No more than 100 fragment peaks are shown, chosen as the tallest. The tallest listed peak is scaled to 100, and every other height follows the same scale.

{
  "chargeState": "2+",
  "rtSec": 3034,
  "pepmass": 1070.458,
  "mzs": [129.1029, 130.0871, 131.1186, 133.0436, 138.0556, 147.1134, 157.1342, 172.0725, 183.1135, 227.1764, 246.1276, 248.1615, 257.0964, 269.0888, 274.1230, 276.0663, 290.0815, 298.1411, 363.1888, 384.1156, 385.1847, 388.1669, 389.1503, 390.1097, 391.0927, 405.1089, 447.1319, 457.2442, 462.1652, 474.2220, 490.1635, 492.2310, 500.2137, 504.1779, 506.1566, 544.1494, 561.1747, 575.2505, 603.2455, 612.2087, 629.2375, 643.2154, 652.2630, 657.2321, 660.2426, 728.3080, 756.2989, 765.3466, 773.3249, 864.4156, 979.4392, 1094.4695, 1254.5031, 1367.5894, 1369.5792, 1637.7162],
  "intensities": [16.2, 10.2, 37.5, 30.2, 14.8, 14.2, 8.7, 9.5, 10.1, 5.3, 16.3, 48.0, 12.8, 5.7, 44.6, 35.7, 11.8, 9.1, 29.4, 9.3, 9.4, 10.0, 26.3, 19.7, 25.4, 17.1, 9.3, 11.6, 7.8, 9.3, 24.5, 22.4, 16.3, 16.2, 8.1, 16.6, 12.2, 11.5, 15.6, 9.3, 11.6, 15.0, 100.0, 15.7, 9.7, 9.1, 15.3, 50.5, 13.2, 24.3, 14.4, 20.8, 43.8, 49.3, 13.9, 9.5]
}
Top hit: IC[Carbamidomethyl]DNGNVLC[Carbamidomethyl]DDVIC[Carbamidomethyl]EDTK, 99%
Modified residues: carbamidomethylation on C2, carbamidomethylation on C9 and carbamidomethylation on C14
Monoisotopic mass: 2138.8919 Da
Matched intensity: 74%
Cleavages seen: 14 of 17
Protein: Collagen type I alpha 1 chain (COL1A1, A0A9L0RB71)
Assigned peaks:
ion	m/z
y(1)-18	129.10
y(1)-17	130.09
C(cam) immonium	133.04
y(1)	147.11
internal NG	172.07
a(2)	246.13
y(2)	248.16
b(2)	274.12
internal C[Carbamidomethyl]D	276.07
internal C[Carbamidomethyl]E	290.08
y(3)	363.19
internal NGNV	385.18
b(3)	389.15
internal C[Carbamidomethyl]DN	390.11
internal C[Carbamidomethyl]DD	391.09
internal C[Carbamidomethyl]ED	405.11
internal C[Carbamidomethyl]DNG	447.13
y(4)-18	474.22
internal C[Carbamidomethyl]DDV	490.16
y(4)	492.23
internal LC[Carbamidomethyl]DD	504.18
internal C[Carbamidomethyl]EDT	506.16
y(5)	652.26
b(6)-17	657.23
b(7)-17	756.30
y(6)	765.35
b(7)	773.32
y(7)	864.42
y(8)	979.44
y(9)	1094.47
y(10)	1254.50
y(11)	1367.59
y(14)	1637.72

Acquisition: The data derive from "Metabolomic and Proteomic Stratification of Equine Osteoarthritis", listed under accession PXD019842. Material from Equus caballus was analysed. Recorded for this sample: material: synovial fluid; extract: ProteoMiner depleted. The digestion used trypsin. Instrument: Q Exactive.